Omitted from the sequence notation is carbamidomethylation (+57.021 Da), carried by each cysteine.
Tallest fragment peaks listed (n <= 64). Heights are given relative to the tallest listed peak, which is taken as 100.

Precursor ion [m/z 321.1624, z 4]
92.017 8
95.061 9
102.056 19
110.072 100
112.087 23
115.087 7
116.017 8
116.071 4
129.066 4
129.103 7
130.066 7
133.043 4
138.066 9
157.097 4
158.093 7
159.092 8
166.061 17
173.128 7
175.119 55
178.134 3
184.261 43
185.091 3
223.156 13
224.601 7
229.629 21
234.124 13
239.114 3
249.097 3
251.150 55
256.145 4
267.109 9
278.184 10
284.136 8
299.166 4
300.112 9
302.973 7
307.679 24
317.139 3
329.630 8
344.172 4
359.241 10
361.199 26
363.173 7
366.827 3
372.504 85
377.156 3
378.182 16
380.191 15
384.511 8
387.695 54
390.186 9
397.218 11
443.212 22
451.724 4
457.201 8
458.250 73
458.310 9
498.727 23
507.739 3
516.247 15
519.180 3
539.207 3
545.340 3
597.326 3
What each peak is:
175.119,y1 +R
361.199,y2 +W
458.250,y3 +P
229.629,y3²⁺
307.679,y4²⁺ +R
387.695,y5²⁺ +C
451.724,y6²⁺ +Q
516.247,y7²⁺ +E
390.186,y8³⁺ +H
251.150,b2 +LH
380.191,b3 +E
158.093,y1-NH3
344.172,y2-NH3
597.326,y4-NH3
299.166,y4-NH3²⁺
443.212,y6-NH3²⁺
223.156,a2
239.114,int HE-CO
249.097,int HE-H2O
267.109,int HE
317.139,int CR
102.056,imm. E
110.072,imm. H
112.087,imm. R-NH3
133.043,imm. C(cam)
159.092,imm. W
Peptide: LHEQCRPWR
How sure: almost certain, 99%
Mods: only the fixed ones
Elemental formula: C55H84N20O14S
Cleavages seen: 8 of 8
Source protein: Folate receptor alpha (FOLR1, P15328)
Residues: 53-61
Organism: Homo sapiens
Measured neutral mass: 1280.620 Da

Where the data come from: The sample was taken from Homo sapiens. Conditions of this sample: material: high-grade serous ovarian tumour tissue; clinical group: high-grade serous ovarian cancer. Digestion enzyme: trypsin. For these spectra the fragmentation method was HCD.